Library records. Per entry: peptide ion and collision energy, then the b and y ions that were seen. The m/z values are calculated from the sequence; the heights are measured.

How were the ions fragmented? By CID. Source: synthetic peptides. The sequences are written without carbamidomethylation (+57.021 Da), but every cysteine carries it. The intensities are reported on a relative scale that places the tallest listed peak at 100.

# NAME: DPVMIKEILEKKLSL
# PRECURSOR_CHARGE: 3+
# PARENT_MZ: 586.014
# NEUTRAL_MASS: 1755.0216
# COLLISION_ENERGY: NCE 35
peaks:
213.087 <4> (b2); 219.134 <3> (y2); 294.708 <8> (y5++); 312.155 <14> (b3);
332.218 <1> (y3); 342.691 <3> (b6++); 359.229 <2> (y6++); 407.212 <2> (b7++);
415.771 <8> (y7++); 443.196 <8> (b4); 460.313 <6> (y4); 463.754 <5> (b8++);
520.296 <9> (b9++); 536.834 <21> (y9++); 556.280 <9> (b5); 588.408 <6> (y5);
600.882 <16> (y10++); 648.865 <7> (b11++); 657.424 <40> (y11++); 684.375 <3> (b6);
712.913 <7> (b12++); 717.451 <19> (y6); 722.944 <100> (y12++); 769.455 <12> (b13++);
772.478 <41> (y13++); 812.971 <16> (b14++); 813.417 <28> (b7); 821.005 <3> (y14++);
830.535 <12> (y7); 926.502 <8> (b8); 943.619 <4> (y8); 1039.586 <3> (b9);
1072.661 <2> (y9); 1168.628 <1> (b10); 1200.756 <1> (y10); 1296.723 <1> (b11);
1313.840 <1> (y11); 1424.818 <1> (b12)

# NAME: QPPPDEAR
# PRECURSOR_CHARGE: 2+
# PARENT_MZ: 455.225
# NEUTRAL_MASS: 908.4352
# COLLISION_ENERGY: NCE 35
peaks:
175.119 <7> (y1); 226.119 <1> (b2); 246.156 <3> (y2); 294.143 <1> (y5++);
323.171 <2> (b3); 342.669 <100> (y6++); 375.199 <8> (y3); 391.196 <3> (y7++);
420.224 <2> (b4); 490.226 <4> (y4); 587.278 <10> (y5); 664.294 <2> (b6);
684.331 <10> (y6); 735.331 <1> (b7); 781.384 <1> (y7)

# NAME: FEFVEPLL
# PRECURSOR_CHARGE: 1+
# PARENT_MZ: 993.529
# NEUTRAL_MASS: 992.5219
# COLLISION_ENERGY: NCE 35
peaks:
277.118 <1> (b2); 342.239 <26> (y3); 424.187 <13> (b3); 471.281 <13> (y4);
523.255 <10> (b4); 570.350 <4> (y5); 652.298 <100> (b5); 717.418 <10> (y6);
749.350 <9> (b6); 846.461 <2> (y7); 862.435 <59> (b7)

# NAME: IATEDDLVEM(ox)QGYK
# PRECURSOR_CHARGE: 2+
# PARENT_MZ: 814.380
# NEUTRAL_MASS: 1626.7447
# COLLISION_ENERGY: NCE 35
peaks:
286.176 <2> (b3); 310.176 <5> (y2); 367.198 <11> (y3); 415.219 <3> (b4);
435.705 <1> (y7++); 492.247 <1> (y8++); 495.256 <9> (y4); 530.246 <6> (b5);
607.274 <2> (y10++); 642.292 <30> (y5); 645.273 <10> (b6); 671.795 <2> (y11++);
722.319 <43> (y12++); 757.838 <3> (y13++); 758.357 <17> (b7); 771.334 <100> (y6);
857.425 <19> (b8); 870.403 <55> (y7); 983.487 <20> (y8); 986.468 <9> (b9);
1098.514 <22> (y9); 1133.503 <6> (b10); 1213.541 <26> (y10); 1261.562 <10> (b11);
1318.583 <6> (b12); 1342.583 <8> (y11); 1443.631 <9> (y12); 1481.646 <9> (b13);
1514.668 <1> (y13)

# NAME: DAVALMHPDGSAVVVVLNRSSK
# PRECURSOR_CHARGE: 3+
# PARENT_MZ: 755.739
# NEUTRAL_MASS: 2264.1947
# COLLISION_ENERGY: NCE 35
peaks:
234.145 <1> (y2); 239.143 <1> (y4++); 286.140 <9> (b3); 296.164 <1> (y5++);
321.177 <2> (y3); 352.706 <2> (y6++); 357.177 <14> (b4); 402.240 <4> (y7++);
418.210 <1> (b8++); 451.775 <4> (y8++); 470.261 <13> (b5); 477.278 <3> (y4);
501.309 <5> (y9++); 504.234 <1> (b10++); 547.750 <1> (b11++); 583.269 <7> (b12++);
586.362 <3> (y11++); 591.321 <17> (y5); 601.301 <13> (b6); 629.878 <2> (y12++);
632.803 <14> (b13++); 658.388 <15> (y13++); 682.337 <13> (b14++); 704.405 <28> (y6);
731.872 <11> (b15++); 738.360 <45> (b7); 764.428 <55> (y15++); 781.406 <4> (b16++);
803.473 <27> (y7); 832.958 <100> (y16++); 835.413 <5> (b8); 837.948 <5> (b17++);
898.478 <87> (y17++); 902.542 <30> (y8); 950.440 <5> (b9); 955.020 <38> (y18++);
973.020 <6> (b19++); 990.538 <39> (y19++); 1001.610 <16> (y9); 1007.461 <4> (b10);
1016.536 <7> (b20++); 1040.073 <6> (y20++); 1060.052 <15> (b21++); 1075.591 <1> (y21++);
1094.494 <1> (b11); 1100.679 <4> (y10); 1165.531 <12> (b12); 1171.716 <4> (y11);
1258.748 <1> (y12); 1264.599 <13> (b13); 1315.769 <4> (y13); 1363.667 <6> (b14);
1430.796 <2> (y14); 1462.736 <2> (b15); 1527.849 <3> (y15); 1561.804 <1> (b16)

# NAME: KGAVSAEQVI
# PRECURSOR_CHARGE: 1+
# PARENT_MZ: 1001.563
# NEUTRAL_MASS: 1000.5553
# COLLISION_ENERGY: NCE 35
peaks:
356.229 <4> (b4); 359.229 <1> (y3); 443.261 <3> (b5); 488.271 <1> (y4);
514.298 <6> (b6); 559.309 <1> (y5); 643.341 <21> (b7); 646.341 <1> (y6);
745.409 <1> (y7); 771.400 <23> (b8); 816.446 <1> (y8); 870.468 <100> (b9);
873.468 <2> (y9)

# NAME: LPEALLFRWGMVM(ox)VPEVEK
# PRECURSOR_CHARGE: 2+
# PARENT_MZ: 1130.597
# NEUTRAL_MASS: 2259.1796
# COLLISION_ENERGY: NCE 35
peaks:
340.187 <1> (b3); 375.224 <9> (y3); 411.224 <5> (b4); 504.266 <3> (y4);
524.308 <7> (b5); 539.270 <2> (y9++); 592.335 <2> (b10++); 601.319 <100> (y5);
637.392 <9> (b6); 657.855 <1> (b11++); 700.388 <16> (y6); 707.389 <2> (b12++);
784.460 <13> (b7); 812.405 <4> (y13++); 830.441 <8> (b14++); 847.423 <16> (y7);
868.947 <2> (y14++); 925.489 <6> (y15++); 940.561 <31> (b8); 943.489 <8> (b16++);
946.491 <9> (y8); 961.007 <5> (y16++); 1077.532 <13> (y9); 1134.553 <1> (y10);
1183.662 <8> (b10); 1314.703 <14> (b11); 1320.633 <7> (y11); 1413.771 <28> (b12);
1476.734 <6> (y12); 1560.807 <10> (b13); 1623.802 <2> (y13); 1659.875 <25> (b14);
1736.886 <1> (y14); 1756.928 <1> (b15); 1849.970 <1> (y15); 1885.970 <2> (b16);
1921.007 <1> (y16); 1985.039 <1> (b17)

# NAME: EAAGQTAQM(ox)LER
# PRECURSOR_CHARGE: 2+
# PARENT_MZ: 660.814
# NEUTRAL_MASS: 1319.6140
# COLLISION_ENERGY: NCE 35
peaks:
201.087 <1> (b2); 272.124 <3> (b3); 304.162 <21> (y2); 329.146 <3> (b4);
382.192 <1> (y6++); 417.246 <26> (y3); 432.716 <1> (y7++); 457.204 <11> (b5);
496.745 <5> (y8++); 525.256 <20> (y9++); 558.252 <7> (b6); 560.774 <60> (y10++);
564.281 <38> (y4); 596.293 <3> (y11++); 629.289 <13> (b7); 692.340 <61> (y5);
757.348 <5> (b8); 763.377 <59> (y6); 864.424 <100> (y7); 904.383 <4> (b9);
992.483 <10> (y8); 1017.467 <8> (b10); 1049.504 <14> (y9); 1120.542 <4> (y10);
1146.510 <12> (b11)

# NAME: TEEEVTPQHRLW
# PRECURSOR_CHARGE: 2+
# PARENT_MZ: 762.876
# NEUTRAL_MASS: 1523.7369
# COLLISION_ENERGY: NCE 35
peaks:
231.098 <8> (b2); 318.181 <4> (y2); 360.140 <12> (b3); 418.730 <4> (y6++);
469.254 <13> (y7++); 474.282 <28> (y3); 489.183 <25> (b4); 518.788 <2> (y8++);
526.238 <4> (b9++); 588.251 <18> (b5); 604.289 <11> (b10++); 611.341 <21> (y4);
647.831 <41> (y10++); 689.299 <22> (b6); 712.352 <5> (y11++); 739.400 <7> (y5);
786.352 <1> (b7); 836.453 <100> (y6); 914.410 <4> (b8); 937.500 <55> (y7);
1036.569 <12> (y8); 1051.469 <6> (b9); 1165.611 <4> (y9); 1207.570 <4> (b10);
1320.654 <1> (b11)

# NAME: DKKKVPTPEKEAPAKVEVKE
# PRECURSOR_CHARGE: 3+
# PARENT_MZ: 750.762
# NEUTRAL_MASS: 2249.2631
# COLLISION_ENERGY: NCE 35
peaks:
244.129 <6> (b2); 276.155 <9> (y2); 300.197 <1> (b5++); 302.171 <1> (y5++);
348.724 <1> (b6++); 366.219 <1> (y6++); 372.224 <7> (b3); 375.224 <18> (y3);
399.248 <1> (b7++); 447.774 <1> (b8++); 450.263 <4> (y8++); 485.782 <9> (y9++);
500.319 <9> (b4); 504.266 <6> (y4); 512.295 <2> (b9++); 550.303 <3> (y10++);
576.343 <17> (b10++); 599.388 <26> (b5); 603.335 <8> (y5); 614.351 <10> (y11++);
640.864 <14> (b11++); 676.383 <93> (b12++); 696.440 <17> (b6); 727.398 <29> (y13++);
731.430 <15> (y6); 760.428 <4> (b14++); 777.922 <2> (y14++); 797.488 <7> (b7);
802.467 <12> (y7); 824.475 <12> (b15++); 826.449 <83> (y15++); 874.009 <13> (b16++);
875.983 <66> (y16++); 894.541 <2> (b8); 899.520 <66> (y8); 938.531 <53> (b17++);
940.030 <100> (y17++); 970.557 <28> (y9); 988.065 <87> (b18++); 1004.078 <74> (y18++);
1023.583 <8> (b9); 1052.112 <8> (b19++); 1099.599 <19> (y10); 1151.678 <3> (b10);
1227.694 <4> (y11); 1280.721 <4> (b11); 1351.758 <3> (b12); 1356.737 <1> (y12);
1453.790 <2> (y13); 1554.837 <1> (y14); 1647.943 <1> (b15); 1651.890 <1> (y15);
1750.958 <1> (y16)

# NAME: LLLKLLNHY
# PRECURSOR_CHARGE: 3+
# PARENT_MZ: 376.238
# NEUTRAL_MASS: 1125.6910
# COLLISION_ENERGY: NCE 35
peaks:
182.081 <1> (y1); 217.095 <1> (y3++); 227.175 <10> (b2); 234.681 <1> (b4++);
273.637 <1> (y4++); 291.223 <1> (b5++); 319.140 <1> (y2); 330.179 <1> (y5++);
340.259 <1> (b3); 347.765 <1> (b6++); 394.227 <2> (y6++); 433.183 <1> (y3);
450.769 <100> (y7++); 468.354 <1> (b4); 473.316 <2> (b8++); 507.311 <27> (y8++);
546.267 <1> (y4); 581.438 <1> (b5); 659.351 <2> (y5); 787.446 <1> (y6);
808.565 <1> (b7)

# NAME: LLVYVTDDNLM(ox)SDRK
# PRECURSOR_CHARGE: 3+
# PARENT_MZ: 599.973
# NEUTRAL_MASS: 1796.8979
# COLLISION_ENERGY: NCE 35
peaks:
227.175 <30> (b2); 253.140 <1> (y4++); 303.214 <3> (y2); 326.244 <12> (b3);
326.658 <12> (y5++); 383.200 <1> (y6++); 418.241 <1> (y3); 440.221 <2> (y7++);
489.307 <6> (b4); 497.735 <3> (y8++); 505.273 <1> (y4); 555.248 <7> (y9++);
588.376 <8> (b5); 605.772 <10> (y10++); 652.308 <1> (y5); 655.306 <29> (y11++);
689.423 <2> (b6); 736.838 <100> (y12++); 765.392 <1> (y6); 804.450 <1> (b7);
826.403 <1> (b14++); 842.914 <15> (y14++); 879.435 <1> (y7); 919.477 <1> (b8);
994.462 <1> (y8); 1033.520 <1> (b9); 1109.489 <1> (y9); 1146.604 <1> (b10);
1210.537 <1> (y10); 1293.640 <1> (b11); 1495.698 <1> (b13)

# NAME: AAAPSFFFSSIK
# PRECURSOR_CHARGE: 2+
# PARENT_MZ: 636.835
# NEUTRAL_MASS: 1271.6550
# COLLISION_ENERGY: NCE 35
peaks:
214.119 <5> (b3); 260.197 <1> (y2); 311.171 <1> (b4); 347.229 <1> (y3);
398.203 <1> (b5); 434.261 <2> (y4); 438.237 <1> (y7++); 481.753 <1> (y8++);
530.279 <100> (y9++); 545.272 <3> (b6); 565.798 <52> (y10++); 581.329 <2> (y5);
601.316 <1> (y11++); 692.340 <2> (b7); 728.398 <5> (y6); 839.409 <1> (b8);
875.466 <2> (y7); 926.441 <1> (b9); 962.498 <2> (y8); 1013.473 <1> (b10);
1059.551 <29> (y9); 1126.557 <1> (b11); 1130.588 <4> (y10); 1201.625 <1> (y11)

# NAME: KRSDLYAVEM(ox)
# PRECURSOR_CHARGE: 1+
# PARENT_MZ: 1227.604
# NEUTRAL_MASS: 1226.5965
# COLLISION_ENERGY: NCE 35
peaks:
372.235 <1> (b3); 394.164 <1> (y3); 465.201 <1> (y4); 487.262 <19> (b4);
600.346 <4> (b5); 628.265 <1> (y5); 741.349 <1> (y6); 763.410 <4> (b6);
834.447 <6> (b7); 856.376 <1> (y7); 933.515 <10> (b8); 943.408 <1> (y8);
1062.558 <100> (b9); 1099.509 <8> (y9)